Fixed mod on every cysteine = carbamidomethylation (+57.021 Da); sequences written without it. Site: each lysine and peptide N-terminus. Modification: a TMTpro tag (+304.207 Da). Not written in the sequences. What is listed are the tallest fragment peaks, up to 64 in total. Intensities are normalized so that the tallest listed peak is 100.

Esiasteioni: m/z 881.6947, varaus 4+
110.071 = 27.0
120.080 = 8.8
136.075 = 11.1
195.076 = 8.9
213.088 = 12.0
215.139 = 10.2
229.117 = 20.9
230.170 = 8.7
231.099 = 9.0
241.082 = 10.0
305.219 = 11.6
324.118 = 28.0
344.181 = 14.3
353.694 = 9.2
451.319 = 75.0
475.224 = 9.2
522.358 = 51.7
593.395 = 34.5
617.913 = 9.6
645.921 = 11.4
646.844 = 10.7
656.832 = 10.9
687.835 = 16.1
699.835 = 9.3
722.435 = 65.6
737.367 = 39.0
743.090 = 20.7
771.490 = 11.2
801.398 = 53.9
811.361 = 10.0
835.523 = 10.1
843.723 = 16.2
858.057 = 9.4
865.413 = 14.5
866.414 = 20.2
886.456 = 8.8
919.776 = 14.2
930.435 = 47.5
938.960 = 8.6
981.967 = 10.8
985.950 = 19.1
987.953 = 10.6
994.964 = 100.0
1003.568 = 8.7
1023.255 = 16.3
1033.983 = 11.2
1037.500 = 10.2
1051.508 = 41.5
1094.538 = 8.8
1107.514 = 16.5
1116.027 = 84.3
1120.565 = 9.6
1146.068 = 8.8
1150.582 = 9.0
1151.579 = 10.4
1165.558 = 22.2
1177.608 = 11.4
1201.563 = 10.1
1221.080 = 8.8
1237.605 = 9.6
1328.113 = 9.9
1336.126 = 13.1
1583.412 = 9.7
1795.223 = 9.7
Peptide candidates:
1) SFPSYYTSHVQEEQ[Deamidated]IEVEETIEAAK (likely)
2) SFPSYYTSHVQ[Deamidated]EEQIEVEETIEAAK (long shot)
The doubt is over which residue is modified.
Protein match: Neurofilament light polypeptide (NEFL, P07196)
Location: 438-462
Labelled peaks under the best match: 110.071 imm. H | 120.080 imm. F | 136.075 imm. Y | 213.088 int. ET-H2O | 215.139 int. TI | 229.117 int. EV | 231.099 int. ET | 344.181 int. ETI | 451.319 y1+ | 522.358 y2+ | 593.395 y3+ | 687.835 b9++ | 722.435 y4+ | 737.367 b10++ | 801.398 b11++ | 835.523 y5+ | 886.456 b5+ | 930.435 b13++ | 985.950 b14-H2O++ | 994.964 b14++ | 1051.508 b15++ | 1107.514 b16-NH3++ | 1116.027 b16++ | 1150.582 b7+ | 1151.579 b7+ 13C | 1165.558 b17++ | 1221.080 b18-H2O++ | 1237.605 b8+ | 1336.126 b20-H2O++

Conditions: In terms of species, the sample is from Homo sapiens. The sample: run type: fraction series; material: spinal cord tissue; extract: high-pH reversed-phase peptide fraction; fraction: 55. Proteolytic enzyme: trypsin. Setup: Orbitrap Astral, HCD.